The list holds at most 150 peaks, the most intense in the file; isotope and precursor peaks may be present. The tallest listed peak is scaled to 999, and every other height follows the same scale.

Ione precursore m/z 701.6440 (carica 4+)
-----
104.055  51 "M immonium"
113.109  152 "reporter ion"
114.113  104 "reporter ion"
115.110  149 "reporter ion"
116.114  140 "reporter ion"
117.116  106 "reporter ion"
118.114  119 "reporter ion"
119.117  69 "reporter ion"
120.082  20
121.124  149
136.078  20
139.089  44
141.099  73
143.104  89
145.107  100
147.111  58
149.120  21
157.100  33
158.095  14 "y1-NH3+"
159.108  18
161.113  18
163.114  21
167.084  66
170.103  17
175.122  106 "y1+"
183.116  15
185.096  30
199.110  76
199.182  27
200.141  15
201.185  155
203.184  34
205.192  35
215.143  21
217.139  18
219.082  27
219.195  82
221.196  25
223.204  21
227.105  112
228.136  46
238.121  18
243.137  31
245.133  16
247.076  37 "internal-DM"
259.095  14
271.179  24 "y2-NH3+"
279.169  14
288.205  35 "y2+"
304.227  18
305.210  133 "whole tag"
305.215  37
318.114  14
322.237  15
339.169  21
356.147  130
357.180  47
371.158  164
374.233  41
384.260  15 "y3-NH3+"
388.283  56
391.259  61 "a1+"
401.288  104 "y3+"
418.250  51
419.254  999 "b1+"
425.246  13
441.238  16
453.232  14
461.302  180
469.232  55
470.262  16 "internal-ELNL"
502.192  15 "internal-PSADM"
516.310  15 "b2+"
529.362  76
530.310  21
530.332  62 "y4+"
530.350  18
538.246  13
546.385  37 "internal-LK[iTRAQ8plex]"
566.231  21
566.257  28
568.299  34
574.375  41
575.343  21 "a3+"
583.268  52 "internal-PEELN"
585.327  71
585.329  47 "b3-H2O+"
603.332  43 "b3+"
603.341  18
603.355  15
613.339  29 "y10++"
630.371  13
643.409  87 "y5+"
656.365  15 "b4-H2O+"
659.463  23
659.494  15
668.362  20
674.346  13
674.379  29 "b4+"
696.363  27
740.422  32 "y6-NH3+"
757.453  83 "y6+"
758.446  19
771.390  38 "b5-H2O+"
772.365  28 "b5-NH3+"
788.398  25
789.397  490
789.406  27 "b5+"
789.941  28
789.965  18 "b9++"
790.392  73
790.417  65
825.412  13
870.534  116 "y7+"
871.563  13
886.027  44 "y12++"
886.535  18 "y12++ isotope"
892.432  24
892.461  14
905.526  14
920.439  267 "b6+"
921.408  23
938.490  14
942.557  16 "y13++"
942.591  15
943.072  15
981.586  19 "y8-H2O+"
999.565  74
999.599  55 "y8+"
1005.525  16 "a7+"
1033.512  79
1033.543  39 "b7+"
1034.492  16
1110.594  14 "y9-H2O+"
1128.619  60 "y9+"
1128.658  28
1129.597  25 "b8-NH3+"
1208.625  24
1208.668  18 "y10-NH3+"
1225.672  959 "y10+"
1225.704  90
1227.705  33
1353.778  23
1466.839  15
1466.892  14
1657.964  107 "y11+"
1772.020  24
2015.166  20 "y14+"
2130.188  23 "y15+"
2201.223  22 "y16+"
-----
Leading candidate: [iTRAQ8plex]-NPSADMLLK[iTRAQ8plex]PEELNLELIR
How sure: 0.99
Elemental formula: C110[13C]14H211N31[15N]2O37S; Calculated monoisotopic mass: 2802.5775 Da; Intensity explained: 54%; Backbone bonds with an ion: 18 of 18; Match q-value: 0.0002; Neutral mass: 2802.547 Da

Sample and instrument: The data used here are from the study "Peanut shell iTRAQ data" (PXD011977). Source species: Arachis hypogaea. Experimental condition: run type: fraction series; material: shell; extract: high-pH reversed-phase peptide fraction; itraq channels: mixed treatment conditions. The peptides come from proteins digested with trypsin. The peptides were measured on TripleTOF 5600.